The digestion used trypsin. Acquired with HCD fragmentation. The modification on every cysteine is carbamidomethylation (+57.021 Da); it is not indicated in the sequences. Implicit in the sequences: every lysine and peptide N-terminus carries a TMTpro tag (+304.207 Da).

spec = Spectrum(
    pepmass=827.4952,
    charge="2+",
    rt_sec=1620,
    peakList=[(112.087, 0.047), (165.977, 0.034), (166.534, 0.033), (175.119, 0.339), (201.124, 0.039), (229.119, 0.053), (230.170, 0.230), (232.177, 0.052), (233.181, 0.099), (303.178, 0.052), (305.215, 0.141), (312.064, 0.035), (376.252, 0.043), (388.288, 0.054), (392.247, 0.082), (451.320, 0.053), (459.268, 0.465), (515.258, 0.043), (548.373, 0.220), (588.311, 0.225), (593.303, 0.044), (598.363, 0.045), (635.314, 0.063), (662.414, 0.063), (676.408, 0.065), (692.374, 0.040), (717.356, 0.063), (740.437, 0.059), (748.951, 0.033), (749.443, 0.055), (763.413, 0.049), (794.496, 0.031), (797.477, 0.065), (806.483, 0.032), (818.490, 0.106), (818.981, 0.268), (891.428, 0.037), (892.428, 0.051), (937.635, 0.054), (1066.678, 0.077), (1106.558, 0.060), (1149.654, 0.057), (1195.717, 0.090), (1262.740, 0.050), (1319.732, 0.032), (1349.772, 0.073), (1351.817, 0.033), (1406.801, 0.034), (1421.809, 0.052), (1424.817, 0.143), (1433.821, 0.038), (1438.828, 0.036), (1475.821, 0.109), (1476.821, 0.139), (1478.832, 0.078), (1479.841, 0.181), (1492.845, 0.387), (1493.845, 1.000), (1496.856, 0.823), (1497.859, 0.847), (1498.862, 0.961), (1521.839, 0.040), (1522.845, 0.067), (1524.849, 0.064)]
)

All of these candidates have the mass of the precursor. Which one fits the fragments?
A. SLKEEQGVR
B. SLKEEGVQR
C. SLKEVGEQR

Candidate B: SLKEEGVQR. Matched b and y ions by option: 13 for A, 15 for B and 13 for C.

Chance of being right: 0.99
Fragment ions:
- y1, 175.119
- y2, 303.178
- y4, 459.268
- y5, 588.311
- y6, 717.356
- y7, 1149.654
- y8, 1262.740
- b1, 392.247
- b3, 937.635
- b4, 1066.678
- b5, 1195.717
- b5^2, 598.363
- b7, 1351.817
- b7^2, 676.408
- b8^2, 740.437
- precursor-H2O^2, 818.490
- precursor-NH3^2, 818.981
- immonium R-NH3, 112.087
- cleaved tag, 305.215